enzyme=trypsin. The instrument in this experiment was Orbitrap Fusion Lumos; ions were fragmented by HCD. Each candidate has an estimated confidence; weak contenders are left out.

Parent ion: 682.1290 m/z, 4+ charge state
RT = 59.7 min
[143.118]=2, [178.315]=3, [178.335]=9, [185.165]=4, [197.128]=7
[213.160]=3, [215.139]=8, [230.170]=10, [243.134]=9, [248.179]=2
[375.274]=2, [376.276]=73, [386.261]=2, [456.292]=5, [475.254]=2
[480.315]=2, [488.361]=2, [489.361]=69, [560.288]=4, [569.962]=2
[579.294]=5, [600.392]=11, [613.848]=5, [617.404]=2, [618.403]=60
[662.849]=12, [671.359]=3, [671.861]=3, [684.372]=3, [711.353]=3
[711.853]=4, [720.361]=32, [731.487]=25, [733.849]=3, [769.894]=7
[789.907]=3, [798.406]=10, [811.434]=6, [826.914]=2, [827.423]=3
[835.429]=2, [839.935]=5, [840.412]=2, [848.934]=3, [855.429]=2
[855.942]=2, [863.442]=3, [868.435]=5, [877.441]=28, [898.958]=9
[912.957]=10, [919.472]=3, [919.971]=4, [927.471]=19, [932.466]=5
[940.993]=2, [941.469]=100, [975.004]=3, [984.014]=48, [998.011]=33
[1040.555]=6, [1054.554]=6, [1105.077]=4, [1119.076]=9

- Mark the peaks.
  b18^2 at 941.469, y1 at 376.276, y2 at 489.361, y3 at 618.403, b19^2 at 998.011, b12^2 at 720.361, b16^2 at 877.441, y4 at 731.487, b11^2 at 662.849, y3-18 at 600.392, b17^2 at 912.957, b14^2 at 798.406, intact tag at 230.170, internal EL at 243.134, b21^2 at 1119.076, internal EL-28 at 215.139, b13^2 at 769.894, b7 at 811.434, b20^2 at 1054.554, b18-18^2 at 932.466, b16-18^2 at 868.435, b4 at 456.292, b12-17^2 at 711.853, a2 at 185.165, b15^2 at 848.934, b2 at 213.160, b12-18^2 at 711.353, b15-17^2 at 840.412

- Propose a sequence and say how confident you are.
  IVSRPEELREDDVGTGAGLLEIK(+229.16)
How sure: 0.99

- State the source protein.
  T-complex protein 1 subunit gamma (CCT3, P49368), residues 331 to 353.

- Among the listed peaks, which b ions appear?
  b2, b4, b7, b11, b12, b13, b14, b15, b16, b17, b18, b19, b20 and b21.

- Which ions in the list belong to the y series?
  y1, y2, y3 and y4.